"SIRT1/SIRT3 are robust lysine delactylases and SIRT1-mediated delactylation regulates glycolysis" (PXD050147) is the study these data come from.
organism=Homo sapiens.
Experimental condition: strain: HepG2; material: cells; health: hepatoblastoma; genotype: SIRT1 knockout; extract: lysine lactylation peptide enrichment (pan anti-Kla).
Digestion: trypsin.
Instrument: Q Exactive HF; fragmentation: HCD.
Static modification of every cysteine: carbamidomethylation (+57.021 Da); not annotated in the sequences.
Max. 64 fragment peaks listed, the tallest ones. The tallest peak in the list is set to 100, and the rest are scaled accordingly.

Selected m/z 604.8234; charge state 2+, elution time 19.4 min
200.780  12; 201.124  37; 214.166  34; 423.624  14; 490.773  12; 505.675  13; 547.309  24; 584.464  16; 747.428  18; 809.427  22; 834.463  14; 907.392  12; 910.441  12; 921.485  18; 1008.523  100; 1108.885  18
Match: TVSSSSLK(lac)AEK (prob. 80%); or TVSSSSLKAEK(lac) (prob. 10%)
Source protein: CWF19-like protein 2 (CWF19L2, Q2TBE0)
Observed mass: 1207.632 Da
Fragment matches under the best match:
200.780  12 ?; 201.124  37 b2; 214.166  34 ?; 423.624  14 ?; 490.773  12 ?; 505.675  13 ?; 547.309  24 y4; 584.464  16 ?; 747.428  18 y6; 809.427  22 ?; 834.463  14 y7; 907.392  12 ?; 910.441  12 ?; 921.485  18 y8; 1008.523  100 y9; 1108.885  18 ?